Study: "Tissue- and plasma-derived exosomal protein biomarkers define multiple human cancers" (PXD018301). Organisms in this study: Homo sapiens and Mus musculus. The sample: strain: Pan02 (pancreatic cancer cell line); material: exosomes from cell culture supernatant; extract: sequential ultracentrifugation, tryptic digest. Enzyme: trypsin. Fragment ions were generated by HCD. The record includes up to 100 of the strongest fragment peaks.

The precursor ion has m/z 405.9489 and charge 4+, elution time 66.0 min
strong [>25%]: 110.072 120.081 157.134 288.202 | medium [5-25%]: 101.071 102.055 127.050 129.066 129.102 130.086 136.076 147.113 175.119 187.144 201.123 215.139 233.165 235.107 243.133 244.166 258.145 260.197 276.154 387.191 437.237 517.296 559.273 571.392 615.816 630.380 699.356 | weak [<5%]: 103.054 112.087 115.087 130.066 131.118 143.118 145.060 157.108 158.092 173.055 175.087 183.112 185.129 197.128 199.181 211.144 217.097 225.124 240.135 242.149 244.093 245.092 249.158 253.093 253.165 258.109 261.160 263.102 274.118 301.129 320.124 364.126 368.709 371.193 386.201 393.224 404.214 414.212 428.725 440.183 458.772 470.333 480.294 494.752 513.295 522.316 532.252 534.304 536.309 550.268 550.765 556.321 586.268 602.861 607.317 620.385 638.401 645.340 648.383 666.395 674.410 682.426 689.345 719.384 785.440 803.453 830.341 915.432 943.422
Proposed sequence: AGDFLEN(deam)HYRELR (0.99)
Molecular formula: C71H105N21O23; Monoisotopic mass: 1619.7692 Da; Matched intensity: 56%; Source protein: Complement C3 (C3, Q2UVX4); Precursor neutral mass: 1619.766 Da
Assignments: imm. F (120.081), imm. H (110.072), y2 (288.202), int(DF-28) (235.107), y6^2+ (437.237), y1 (175.119), y8^2+ (559.273), a2 (101.071), y9^2+ (615.816), imm. Y (136.076), int(LE-28) (215.139), int(FL-28) (233.165), b2 (129.066), imm. E (102.055), int(LE) (243.133), y8-17^2+ (550.765), int(GDF) (320.124), y7^2+ (494.752), int(DF) (263.102), int(GD) (173.055), b3 (244.093), int(GD-28) (145.060), imm. R-17 (112.087), y5-17 (719.384), int(HY) (301.129), y10^2+ (689.345), int(FL) (261.160), y8-18^2+ (550.268), int(N(deam)H) (253.093), y6-17^2+ (428.725), y1-17 (158.092), int(LE-18) (225.124), y5^2+ (368.709), y1-18 (157.108), y4-17 (556.321)